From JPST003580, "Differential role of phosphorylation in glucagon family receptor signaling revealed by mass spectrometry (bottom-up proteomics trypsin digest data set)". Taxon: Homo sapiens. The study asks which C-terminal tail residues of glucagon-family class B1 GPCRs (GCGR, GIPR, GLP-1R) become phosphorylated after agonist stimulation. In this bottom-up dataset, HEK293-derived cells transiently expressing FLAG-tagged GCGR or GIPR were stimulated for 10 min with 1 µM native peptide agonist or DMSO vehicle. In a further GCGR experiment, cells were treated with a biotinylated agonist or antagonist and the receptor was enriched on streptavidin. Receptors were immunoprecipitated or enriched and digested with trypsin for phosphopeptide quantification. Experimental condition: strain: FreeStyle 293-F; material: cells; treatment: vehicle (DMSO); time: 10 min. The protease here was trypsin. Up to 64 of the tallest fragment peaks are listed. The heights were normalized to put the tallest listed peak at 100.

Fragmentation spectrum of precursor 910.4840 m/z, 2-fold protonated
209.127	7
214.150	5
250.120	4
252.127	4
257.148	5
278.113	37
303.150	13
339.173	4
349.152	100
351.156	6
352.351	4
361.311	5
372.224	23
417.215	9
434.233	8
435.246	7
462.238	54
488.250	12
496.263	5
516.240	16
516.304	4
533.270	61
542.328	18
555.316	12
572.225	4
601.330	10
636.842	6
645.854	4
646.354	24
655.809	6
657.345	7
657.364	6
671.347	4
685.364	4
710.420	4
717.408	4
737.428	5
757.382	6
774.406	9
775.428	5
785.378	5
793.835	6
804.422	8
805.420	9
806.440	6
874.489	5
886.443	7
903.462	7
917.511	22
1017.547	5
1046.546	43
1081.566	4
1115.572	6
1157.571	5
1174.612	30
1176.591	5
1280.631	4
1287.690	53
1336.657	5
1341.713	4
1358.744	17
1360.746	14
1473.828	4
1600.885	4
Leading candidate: (cam)-YGALALQEIFDGIQPK
Confidence: 70%
Observed mass: 1818.953 Da
What each peak is: 250.120: a2, 278.113: b2, 349.152: b3, 372.224: y3, 462.238: b4, 533.270: b5, 542.328: y5, 646.354: b6, 657.364: y6, 671.347: y12-NH3^2, 757.382: b7-NH3, 774.406: b7, 804.422: y7, 886.443: b8-NH3, 903.462: b8, 917.511: y8, 1046.546: y9, 1157.571: y10-NH3, 1174.612: y10, 1287.690: y11, 1341.713: y12-NH3, 1358.744: y12